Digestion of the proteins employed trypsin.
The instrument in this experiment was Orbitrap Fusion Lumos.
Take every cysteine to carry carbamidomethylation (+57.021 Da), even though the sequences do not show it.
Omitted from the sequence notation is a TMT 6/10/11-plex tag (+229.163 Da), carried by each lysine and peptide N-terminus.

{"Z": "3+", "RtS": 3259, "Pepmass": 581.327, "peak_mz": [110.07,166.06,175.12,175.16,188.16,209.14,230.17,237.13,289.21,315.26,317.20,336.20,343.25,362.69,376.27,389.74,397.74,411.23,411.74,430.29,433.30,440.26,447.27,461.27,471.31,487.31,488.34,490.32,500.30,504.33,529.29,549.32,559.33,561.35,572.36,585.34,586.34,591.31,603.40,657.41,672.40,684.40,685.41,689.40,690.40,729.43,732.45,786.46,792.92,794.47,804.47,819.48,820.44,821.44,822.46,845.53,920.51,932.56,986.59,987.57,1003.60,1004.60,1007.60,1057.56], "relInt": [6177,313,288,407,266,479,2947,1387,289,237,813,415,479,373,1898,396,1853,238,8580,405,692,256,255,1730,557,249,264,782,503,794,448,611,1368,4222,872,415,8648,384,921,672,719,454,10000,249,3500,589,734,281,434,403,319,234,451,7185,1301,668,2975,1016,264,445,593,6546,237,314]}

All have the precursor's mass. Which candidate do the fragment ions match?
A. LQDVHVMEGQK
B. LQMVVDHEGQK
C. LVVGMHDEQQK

LQDVHVMEGQK, choice A.

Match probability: 99%
Peak assignments:
685.41  b(4)
586.34  b(3)
411.74  b(5)^2
821.44  y(5)
110.07  Imm-H
561.35  y(3)
690.40  y(4)
920.51  y(6)
230.17  whole tag
376.27  y(1)
461.27  b(6)^2
237.13  int VH
822.46  b(5)
504.33  y(2)
657.41  a(4)
471.31  b(2)
209.14  int VH-CO
343.25  b(1)
529.29  y(7)^2
336.20  int VHV
794.47  a(5)
591.31  b(8)^2
1057.56  y(7)
487.31  y(2)-NH3
315.26  a(1)